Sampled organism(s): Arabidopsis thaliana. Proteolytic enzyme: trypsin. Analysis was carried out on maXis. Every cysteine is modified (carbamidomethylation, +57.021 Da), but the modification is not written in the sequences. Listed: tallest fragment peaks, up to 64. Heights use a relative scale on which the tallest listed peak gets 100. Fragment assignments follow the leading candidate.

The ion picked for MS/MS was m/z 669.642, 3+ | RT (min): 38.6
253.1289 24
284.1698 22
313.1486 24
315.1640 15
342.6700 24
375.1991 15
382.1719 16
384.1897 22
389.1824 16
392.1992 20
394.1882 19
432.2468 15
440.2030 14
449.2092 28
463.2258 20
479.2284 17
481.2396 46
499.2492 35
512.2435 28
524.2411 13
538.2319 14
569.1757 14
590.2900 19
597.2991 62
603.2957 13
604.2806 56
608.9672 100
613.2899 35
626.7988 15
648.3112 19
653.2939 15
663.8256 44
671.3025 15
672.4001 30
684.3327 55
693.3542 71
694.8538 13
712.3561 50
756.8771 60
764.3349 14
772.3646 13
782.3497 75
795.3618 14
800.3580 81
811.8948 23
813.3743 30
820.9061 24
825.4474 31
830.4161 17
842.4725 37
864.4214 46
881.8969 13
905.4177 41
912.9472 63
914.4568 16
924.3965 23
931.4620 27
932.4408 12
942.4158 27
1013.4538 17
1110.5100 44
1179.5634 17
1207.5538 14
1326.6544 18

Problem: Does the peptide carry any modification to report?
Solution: Negative.

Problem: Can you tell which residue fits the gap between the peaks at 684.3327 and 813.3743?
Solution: Gap: 129.0416 | Match: glutamate (E) | Residue mass: 129.0426

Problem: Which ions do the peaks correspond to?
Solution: 284.1698 y2, 597.2991 y5, 684.3327 y6, 342.6700 y6++, 813.3743 y7, 942.4158 y8, 1013.4538 y9, 1110.5100 y10, 1207.5538 y11, 604.2806 y11++, 881.8969 y16++, 392.1992 b3, 800.3580 b7, 382.1719 y3-NH3, 795.3618 y7-H2O, 924.3965 y8-H2O, 782.3497 b7-H2O, 772.3646 a7, 479.2284 int(PFFS), 653.2939 int(PFFSSS)

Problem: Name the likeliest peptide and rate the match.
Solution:
1. FPFFSSSPPAEESPTDHK	high, 99%

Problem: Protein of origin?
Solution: (thale cress) hypothetical protein (AT9943_LOCUS7035, A0A7G2E9Y2), residues 123 to 140 (other genes whose proteins hold it: 1).

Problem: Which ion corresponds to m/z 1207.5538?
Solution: m/z 1207.5538 is labelled y11, which refers to the last 11 residues (PPAEESPTDHK), charge 1+.

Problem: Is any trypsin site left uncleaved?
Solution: It has none.